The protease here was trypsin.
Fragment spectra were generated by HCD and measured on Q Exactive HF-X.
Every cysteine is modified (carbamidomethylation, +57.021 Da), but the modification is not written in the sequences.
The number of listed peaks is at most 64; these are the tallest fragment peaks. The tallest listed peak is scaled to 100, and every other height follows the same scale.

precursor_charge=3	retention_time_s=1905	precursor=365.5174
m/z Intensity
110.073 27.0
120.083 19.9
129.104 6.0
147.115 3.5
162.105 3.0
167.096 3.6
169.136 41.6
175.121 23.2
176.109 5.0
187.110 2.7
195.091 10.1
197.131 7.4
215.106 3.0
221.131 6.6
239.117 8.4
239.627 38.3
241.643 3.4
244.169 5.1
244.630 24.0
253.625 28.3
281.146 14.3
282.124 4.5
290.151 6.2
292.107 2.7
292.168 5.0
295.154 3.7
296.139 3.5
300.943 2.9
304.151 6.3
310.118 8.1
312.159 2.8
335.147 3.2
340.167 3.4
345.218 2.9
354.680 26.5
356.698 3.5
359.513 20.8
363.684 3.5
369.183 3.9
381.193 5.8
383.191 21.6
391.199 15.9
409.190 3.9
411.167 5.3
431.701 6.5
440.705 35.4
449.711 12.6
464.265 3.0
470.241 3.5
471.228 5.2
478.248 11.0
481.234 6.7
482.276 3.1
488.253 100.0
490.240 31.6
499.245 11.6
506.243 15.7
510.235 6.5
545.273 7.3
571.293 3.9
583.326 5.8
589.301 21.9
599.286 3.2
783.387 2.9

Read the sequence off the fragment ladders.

The precursor appears at m/z 365.5174 with charge 3+; its neutral mass is 1093.530 Da.

Take water plus a proton (19.018) as the start and read the y series from the C-terminus:
y1 175.121: +156.103 = R
y3 391.199: +216.078 = possibly D + T, or E + S (order not shown)
y4 488.253: +97.054 = P
y5 589.301: +101.048 = T
y7 783.387: +194.086 = possibly G + H, or P + P (order not shown)
MH+ - last y ion: 311.15 = a gap, not read here

b series, N-terminal residue first, counted from a proton (1.007):
b2 197.131: +196.124 = possibly P + V (order not shown)
b3 312.159: +115.028 = D
b4 369.183: +57.024 = G
b5 506.243: +137.060 = H

Result: [gap 196.124]DGHTP[gap 216.078]R, incomplete where a mass is shown.

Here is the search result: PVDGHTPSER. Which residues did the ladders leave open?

The gap of 196.124 is PV, calculated 196.121.
The gap of 216.078 is SE, calculated 216.075.
Its calculated mass is 1093.515 Da, and the precursor gives 1093.530.

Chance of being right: 99%
Ion assignments:
488.25 y4
169.14 a2
440.71 y8-H2O^2+
490.24 y9-H2O^2+
253.63 b5^2+
110.07 imm. H
354.68 y6-H2O^2+
244.63 y4^2+
175.12 y1
589.30 y5
383.19 y7-H2O^2+
359.51 parent-H2O^3+
391.20 y3
506.24 b5
449.71 y8^2+
499.25 y9^2+
478.25 a5
195.09 int GH
239.12 int HT
310.12 int DGH
197.13 b2
304.15 b6^2+
411.17 int DGHT
471.23 y4-NH3
369.18 b4
409.19 int VDGH
571.29 y5-H2O
295.15 y5^2+
167.10 int GH-CO
470.24 y4-H2O
296.14 int GHT
363.68 y6^2+
215.11 int VD
783.39 y7
312.16 b3
187.11 int VD-CO